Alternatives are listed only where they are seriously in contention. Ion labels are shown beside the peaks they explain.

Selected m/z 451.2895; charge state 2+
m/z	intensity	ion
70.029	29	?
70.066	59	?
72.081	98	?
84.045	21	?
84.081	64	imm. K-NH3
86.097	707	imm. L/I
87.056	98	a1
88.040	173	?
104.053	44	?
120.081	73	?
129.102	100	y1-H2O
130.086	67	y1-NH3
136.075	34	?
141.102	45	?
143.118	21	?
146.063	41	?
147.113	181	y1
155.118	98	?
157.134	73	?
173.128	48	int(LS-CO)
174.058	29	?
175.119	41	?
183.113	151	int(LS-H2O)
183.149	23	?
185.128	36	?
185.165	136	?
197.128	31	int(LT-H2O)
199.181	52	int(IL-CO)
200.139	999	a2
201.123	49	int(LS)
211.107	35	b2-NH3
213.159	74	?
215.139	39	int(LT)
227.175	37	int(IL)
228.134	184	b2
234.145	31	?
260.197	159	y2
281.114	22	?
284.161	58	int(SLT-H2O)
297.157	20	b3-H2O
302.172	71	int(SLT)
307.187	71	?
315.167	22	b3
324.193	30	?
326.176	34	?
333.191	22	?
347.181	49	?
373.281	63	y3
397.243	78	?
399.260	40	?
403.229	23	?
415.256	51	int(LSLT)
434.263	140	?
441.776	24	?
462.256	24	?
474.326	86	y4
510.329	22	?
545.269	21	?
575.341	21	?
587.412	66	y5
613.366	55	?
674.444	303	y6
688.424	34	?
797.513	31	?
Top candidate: NLSLTILK
Match probability: 0.99
Could also be: none
Formula: C41H76N10O12 | Explained intensity: 66% | From protein: Uncharacterized protein (PSYICH_LOCUS14928, A0A9P0GMS7) | Measured neutral mass: 900.564 Da

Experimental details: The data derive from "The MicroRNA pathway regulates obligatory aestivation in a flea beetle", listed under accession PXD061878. The sample was taken from Psylliodes chrysocephalus. Sample details: material: whole body, adult females (pool of 4). Digestion: trypsin. How were the spectra acquired? On Q Exactive, using HCD.